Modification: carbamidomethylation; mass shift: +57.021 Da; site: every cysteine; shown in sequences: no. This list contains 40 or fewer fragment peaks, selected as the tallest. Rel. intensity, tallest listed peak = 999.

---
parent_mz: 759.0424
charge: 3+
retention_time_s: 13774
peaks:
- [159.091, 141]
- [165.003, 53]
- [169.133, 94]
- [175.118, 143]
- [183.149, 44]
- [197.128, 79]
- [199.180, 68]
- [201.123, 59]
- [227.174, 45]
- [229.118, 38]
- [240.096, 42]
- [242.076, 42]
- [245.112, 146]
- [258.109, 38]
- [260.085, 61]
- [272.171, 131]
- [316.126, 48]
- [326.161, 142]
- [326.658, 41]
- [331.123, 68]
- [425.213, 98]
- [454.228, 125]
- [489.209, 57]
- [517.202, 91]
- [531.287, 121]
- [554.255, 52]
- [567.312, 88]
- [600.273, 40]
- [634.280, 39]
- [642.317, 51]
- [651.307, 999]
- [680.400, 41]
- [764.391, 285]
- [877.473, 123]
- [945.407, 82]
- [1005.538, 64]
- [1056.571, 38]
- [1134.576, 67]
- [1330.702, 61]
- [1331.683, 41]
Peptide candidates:
- GSDAWWELPVEQLLPESYR: 0.99
Formula: C105H151N25O32
Theoretical neutral mass: 2274.0957 Da
Mass error: +4.2 ppm
Cleavages seen: 12 of 18
Precursor neutral mass: 2274.105 Da
Residues whose order the peaks leave open: G1-D3, W6-L8, P9-V10, S17-Y18
Peak identities: 159.091 [imm(W)], 169.133 [PV-CO internal], 175.118 [y1], 197.128 [PV internal], 199.180 [LL-CO internal], 201.123 [VE-CO internal], 227.174 [LL internal], 229.118 [VE internal], 240.096 [EQ-H2O internal], 242.076 [b3-H2O], 258.109 [EQ internal], 260.085 [b3], 316.126 [WE internal], 326.161 [y5²⁺], 331.123 [b4], 425.213 [y3], 454.228 [PVEQ internal], 489.209 [a5], 517.202 [b5], 554.255 [y4], 567.312 [PVEQL internal], 634.280 [y5-NH3], 651.307 [y5], 680.400 [PVEQLL internal], 764.391 [y6], 877.473 [y7], 945.407 [b8], 1005.538 [y8], 1134.576 [y9], 1330.702 [y11]

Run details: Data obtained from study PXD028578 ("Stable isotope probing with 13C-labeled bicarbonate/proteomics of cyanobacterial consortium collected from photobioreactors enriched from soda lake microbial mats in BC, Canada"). organism=Phormidium sp. OSCR. Stable isotope probing with 13C-bicarbonate combined with metaproteomics was used to follow carbon transfer from the cyanobacterium Candidatus Phormidium alkaliphilum to heterotrophic members of an alkaliphilic soda-lake consortium. Cultures from a stirred photobioreactor received 2% 13C bicarbonate under a 16:8 h light:dark cycle. Samples were taken initially and at the end of each day and night over two days. Experimental condition: material: cell pellet; treatment: 13C-bicarbonate (2% 13C); setting: stirred photobioreactor, 16:8 h light:dark. Enzyme used for proteolysis: trypsin. Acquired on Q Exactive with HCD.